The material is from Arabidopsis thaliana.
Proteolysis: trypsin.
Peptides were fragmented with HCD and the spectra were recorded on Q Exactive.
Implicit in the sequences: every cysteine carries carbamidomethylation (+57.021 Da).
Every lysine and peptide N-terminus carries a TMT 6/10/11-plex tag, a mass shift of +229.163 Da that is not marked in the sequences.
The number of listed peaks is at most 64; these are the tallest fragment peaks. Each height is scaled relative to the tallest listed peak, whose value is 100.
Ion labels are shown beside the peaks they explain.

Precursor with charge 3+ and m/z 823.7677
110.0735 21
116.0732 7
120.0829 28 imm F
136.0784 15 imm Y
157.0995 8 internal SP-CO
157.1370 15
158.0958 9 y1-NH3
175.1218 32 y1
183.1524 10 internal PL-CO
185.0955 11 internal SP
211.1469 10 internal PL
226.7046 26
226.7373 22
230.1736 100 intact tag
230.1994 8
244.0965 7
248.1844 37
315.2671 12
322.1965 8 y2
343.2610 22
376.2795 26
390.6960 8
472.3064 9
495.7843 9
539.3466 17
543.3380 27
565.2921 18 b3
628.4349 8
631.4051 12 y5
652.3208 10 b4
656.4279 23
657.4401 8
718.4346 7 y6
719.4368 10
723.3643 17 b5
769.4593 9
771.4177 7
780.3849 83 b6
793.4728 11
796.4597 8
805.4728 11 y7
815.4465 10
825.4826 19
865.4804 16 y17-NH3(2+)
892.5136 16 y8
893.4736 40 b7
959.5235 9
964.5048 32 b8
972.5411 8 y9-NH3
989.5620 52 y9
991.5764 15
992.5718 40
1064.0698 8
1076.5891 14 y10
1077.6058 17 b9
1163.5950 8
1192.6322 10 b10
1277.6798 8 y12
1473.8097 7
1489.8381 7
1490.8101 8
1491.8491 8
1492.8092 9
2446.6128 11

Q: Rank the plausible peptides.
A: GYDSAGIAIDNSSPSSSPLVFR
Confidence in the match: 0.99
Next best: none found

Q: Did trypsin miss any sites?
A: Missed sites: 0.